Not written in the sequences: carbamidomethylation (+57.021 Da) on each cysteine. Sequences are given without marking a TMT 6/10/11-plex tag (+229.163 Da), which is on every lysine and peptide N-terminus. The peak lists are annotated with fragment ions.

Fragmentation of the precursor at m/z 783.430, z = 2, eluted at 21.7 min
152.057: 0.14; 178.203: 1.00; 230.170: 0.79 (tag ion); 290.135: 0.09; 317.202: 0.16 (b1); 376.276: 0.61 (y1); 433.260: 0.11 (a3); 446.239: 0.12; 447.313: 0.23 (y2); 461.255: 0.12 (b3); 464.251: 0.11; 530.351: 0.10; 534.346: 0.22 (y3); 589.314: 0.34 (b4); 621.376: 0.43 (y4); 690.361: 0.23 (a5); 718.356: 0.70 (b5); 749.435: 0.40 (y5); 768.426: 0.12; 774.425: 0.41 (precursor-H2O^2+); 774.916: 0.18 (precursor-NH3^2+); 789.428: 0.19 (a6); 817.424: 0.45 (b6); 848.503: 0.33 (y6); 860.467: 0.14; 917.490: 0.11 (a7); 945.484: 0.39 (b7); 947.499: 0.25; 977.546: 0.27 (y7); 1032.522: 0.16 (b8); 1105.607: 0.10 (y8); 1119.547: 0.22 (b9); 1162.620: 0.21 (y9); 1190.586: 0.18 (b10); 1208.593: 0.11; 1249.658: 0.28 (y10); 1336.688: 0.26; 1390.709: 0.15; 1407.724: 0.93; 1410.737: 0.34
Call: SSGQEVQSSAK
Probability: 0.99
Mods: only the fixed ones
Elemental formula: C59[13C]8H114N16[15N]2O24
Calculated monoisotopic mass: 1564.8462 Da
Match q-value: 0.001
Protein: Keratin, type I cytoskeletal 9 (KRT9, P35527)
Taxon: Homo sapiens
Observed mass: 1564.845 Da

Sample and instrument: Taxon: Mus musculus. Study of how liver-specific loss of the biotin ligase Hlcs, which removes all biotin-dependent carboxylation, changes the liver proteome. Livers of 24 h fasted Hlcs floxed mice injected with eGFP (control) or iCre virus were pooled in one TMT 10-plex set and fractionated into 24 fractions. Digested with trypsin. Spectra were acquired by HCD fragmentation; the instrument was Orbitrap Fusion Lumos.